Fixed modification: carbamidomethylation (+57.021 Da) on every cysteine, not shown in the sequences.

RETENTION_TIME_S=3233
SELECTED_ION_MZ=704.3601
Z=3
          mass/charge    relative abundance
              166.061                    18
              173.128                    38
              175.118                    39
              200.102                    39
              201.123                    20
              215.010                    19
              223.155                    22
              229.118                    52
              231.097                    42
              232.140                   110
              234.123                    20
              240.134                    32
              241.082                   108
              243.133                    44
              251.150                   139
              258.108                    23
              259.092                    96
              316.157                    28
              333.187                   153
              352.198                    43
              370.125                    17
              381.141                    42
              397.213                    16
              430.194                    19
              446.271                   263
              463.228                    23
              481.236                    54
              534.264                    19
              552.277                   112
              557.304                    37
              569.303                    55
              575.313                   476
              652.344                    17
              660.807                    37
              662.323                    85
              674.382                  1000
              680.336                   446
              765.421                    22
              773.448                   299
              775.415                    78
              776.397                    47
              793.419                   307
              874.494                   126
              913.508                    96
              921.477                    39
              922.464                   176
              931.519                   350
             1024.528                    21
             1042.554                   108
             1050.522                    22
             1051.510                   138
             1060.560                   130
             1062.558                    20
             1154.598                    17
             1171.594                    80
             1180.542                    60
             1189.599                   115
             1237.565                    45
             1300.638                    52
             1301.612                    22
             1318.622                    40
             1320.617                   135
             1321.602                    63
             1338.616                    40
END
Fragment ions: internal-TV-CO at 173.128 | y1 at 175.118 | internal-AQ at 200.102 | internal-TV at 201.123 | a2 at 223.155 | internal-VE at 229.118 | internal-TE at 231.097 | y2 at 232.140 | internal-Q[+0.9840]E-H2O at 241.082 | internal-IQ[+0.9840] at 243.133 | b2 at 251.150 | internal-Q[+0.9840]E at 259.092 | y3-NH3 at 316.157 | y3 at 333.187 | b3 at 352.198 | b7²⁺ at 397.213 | internal-TEAQ at 430.194 | y4 at 446.271 | b4-H2O at 463.228 | b4 at 481.236 | b5-H2O at 534.264 | b5 at 552.277 | y5-H2O at 557.304 | y5 at 575.313 | a6 at 652.344 | b12-H2O²⁺ at 660.807 | b6-H2O at 662.323 | y6 at 674.382 | b6 at 680.336 | a7 at 765.421 | y7 at 773.448 | b7-H2O at 775.415 | b7-NH3 at 776.397 | b7 at 793.419 | y8 at 874.494 | y9-H2O at 913.508 | b8 at 922.464 | y9 at 931.519 | y10-H2O at 1042.554 | b9 at 1051.510 | y10 at 1060.560 | y11-H2O at 1171.594 | b10 at 1180.542 | y11 at 1189.599 | b11 at 1237.565 | y12-H2O at 1300.638 | y12-NH3 at 1301.612 | b12 at 1338.616
Sequence: LHTEAQIQ[+0.9840]EEGTVVELTGR
Assignment confidence: confident, 99%
Elemental formula: C89H147N25O34
Monoisotopic mass: 2110.0542 Da
Backbone bonds with an ion: 17 of 18
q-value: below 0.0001
Neutral mass: 2110.058 Da
Order taken from the database: L1-H2

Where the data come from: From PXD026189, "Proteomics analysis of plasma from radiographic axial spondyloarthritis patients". The biological material was derived from Homo sapiens. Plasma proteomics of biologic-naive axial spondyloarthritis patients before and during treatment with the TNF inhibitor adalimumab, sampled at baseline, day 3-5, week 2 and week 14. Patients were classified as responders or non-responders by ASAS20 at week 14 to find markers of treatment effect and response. Recorded for this sample: material: depleted plasma; treatment: adalimumab; clinical group: axial spondyloarthritis, responder. Digestion was done with trypsin. Acquisition was done on Q Exactive HF.